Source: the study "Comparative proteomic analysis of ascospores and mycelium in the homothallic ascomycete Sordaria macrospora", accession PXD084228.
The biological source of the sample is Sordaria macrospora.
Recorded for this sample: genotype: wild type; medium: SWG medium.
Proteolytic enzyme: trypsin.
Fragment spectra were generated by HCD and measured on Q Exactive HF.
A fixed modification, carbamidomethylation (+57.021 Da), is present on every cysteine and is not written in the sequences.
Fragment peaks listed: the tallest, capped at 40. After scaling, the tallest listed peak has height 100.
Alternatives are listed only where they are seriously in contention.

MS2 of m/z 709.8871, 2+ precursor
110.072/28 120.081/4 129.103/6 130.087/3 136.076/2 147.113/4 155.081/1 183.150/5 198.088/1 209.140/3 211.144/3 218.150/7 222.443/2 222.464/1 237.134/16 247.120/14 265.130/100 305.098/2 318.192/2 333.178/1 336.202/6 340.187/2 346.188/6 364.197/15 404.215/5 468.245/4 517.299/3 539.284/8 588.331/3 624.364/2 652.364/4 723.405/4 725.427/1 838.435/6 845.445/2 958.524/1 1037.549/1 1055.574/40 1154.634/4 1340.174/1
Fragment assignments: {"147.113": "y1 +K", "218.150": "y2 +A", "333.178": "y3 +D", "404.215": "y4 +A", "517.299": "y5 +L", "588.331": "y6 +A", "845.445": "y8 +EQ", "958.524": "y9 +L", "1055.574": "y10 +P", "1154.634": "y11 +V", "265.130": "b2 +(+27.99)-VH", "364.197": "b3 +V", "129.103": "y1-H2O", "130.087": "y1-NH3", "247.120": "b2-H2O", "346.188": "b3-H2O", "237.134": "a2", "336.202": "a3", "183.150": "PL-CO internal", "211.144": "PL internal", "340.187": "PLE internal", "468.245": "PLEQ internal", "539.284": "PLEQA internal", "652.364": "PLEQAL internal", "110.072": "imm H"}
What it could be:
1. (+27.99)-VHVPLEQALADAK [very likely]
Modified residues: formylation on the N-terminus
Formula: C63H103N17O20
Mass error: +2.2 ppm
Matched intensity: 90%
Cleavages seen: 10 of 12
From protein: Heat shock protein Hsp88 (SMACR_01721, A0A8S8ZYJ1)
Species: Sordaria macrospora
Observed mass: 1417.760 Da
Order taken from the database: V1-H2, E6-Q7